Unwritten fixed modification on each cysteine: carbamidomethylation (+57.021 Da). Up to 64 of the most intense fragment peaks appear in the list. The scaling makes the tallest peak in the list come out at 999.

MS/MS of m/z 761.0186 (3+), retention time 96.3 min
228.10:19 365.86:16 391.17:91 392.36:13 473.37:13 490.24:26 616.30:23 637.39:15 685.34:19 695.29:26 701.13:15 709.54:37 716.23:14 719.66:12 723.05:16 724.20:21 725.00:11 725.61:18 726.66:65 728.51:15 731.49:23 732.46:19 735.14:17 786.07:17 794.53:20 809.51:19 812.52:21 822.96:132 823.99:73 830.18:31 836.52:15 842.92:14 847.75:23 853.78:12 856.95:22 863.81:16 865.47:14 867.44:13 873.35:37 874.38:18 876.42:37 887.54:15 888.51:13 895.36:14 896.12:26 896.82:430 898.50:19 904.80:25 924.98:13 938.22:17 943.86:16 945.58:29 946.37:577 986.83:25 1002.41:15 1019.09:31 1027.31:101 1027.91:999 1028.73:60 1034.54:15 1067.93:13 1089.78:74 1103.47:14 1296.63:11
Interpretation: NLYVFGAVWKTEDCYQCK
How sure: good, 90%
Theoretical neutral mass: 2280.0344 Da
Error: -0.2 ppm
Intensity explained: 66%
Cleavages seen: 7 of 17
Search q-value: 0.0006
Source protein: Chicken beta-microseminoprotein-like 3 (A0A8M0FGD4)
Species: Gallus gallus
Fragment annotation:
mz,ion
391.17,b3
392.36,b3 13C
490.24,b4
616.30,y9²⁺
709.54,y10²⁺
822.96,y13²⁺
873.35,y6
874.38,y6 13C
896.82,y14²⁺
946.37,y15²⁺
1027.91,y16²⁺

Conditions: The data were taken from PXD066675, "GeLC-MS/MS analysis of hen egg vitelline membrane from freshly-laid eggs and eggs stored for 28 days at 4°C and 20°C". Organism(s): Gallus gallus. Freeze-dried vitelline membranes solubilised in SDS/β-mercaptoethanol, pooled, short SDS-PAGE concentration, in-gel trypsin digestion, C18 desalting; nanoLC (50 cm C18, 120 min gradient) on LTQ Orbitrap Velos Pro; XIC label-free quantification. Conditions of this sample: strain: Lohmann Tradition laying hens; material: egg vitelline membrane; time: 0 days (freshly laid); treatment: none (freshly laid). Proteins were proteolysed with trypsin. These spectra were measured on LTQ Orbitrap Velos. Expect fragment mass errors of up to 0.5 m/z.